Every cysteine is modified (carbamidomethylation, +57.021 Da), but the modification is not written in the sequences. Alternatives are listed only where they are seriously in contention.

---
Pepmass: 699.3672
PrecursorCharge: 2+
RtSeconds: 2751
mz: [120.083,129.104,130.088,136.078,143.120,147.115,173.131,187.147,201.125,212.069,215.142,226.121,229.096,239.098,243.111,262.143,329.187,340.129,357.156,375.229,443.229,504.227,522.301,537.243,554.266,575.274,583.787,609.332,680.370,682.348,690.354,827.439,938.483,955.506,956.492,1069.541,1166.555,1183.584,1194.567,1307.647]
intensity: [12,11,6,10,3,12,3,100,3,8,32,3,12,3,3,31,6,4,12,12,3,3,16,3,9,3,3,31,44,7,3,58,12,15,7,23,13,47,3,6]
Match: VLN[Deamidated]DKFASFIDK
Est. probability: 85%
Other candidates: VLNDKFASFIDK as its M+1 isotope 15%
Modifications: deamidation on N3
Error: -2.8 ppm
Bonds covered: 7 of 11
From protein: Keratin, type II cytoskeletal 74 (KRT74, Q7RTS7)
Organism: Homo sapiens
Peak labels for the leading candidate:
- y1, 147.115
- y2, 262.143
- y3, 375.229
- y4, 522.301
- y5, 609.332
- y6, 680.370
- y7, 827.439
- y1-H2O, 129.104
- y1-NH3, 130.088
- F immonium, 120.083

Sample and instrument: The sample was sourced from Homo sapiens. The digest was prepared with trypsin. Ion dissociation was performed by HCD.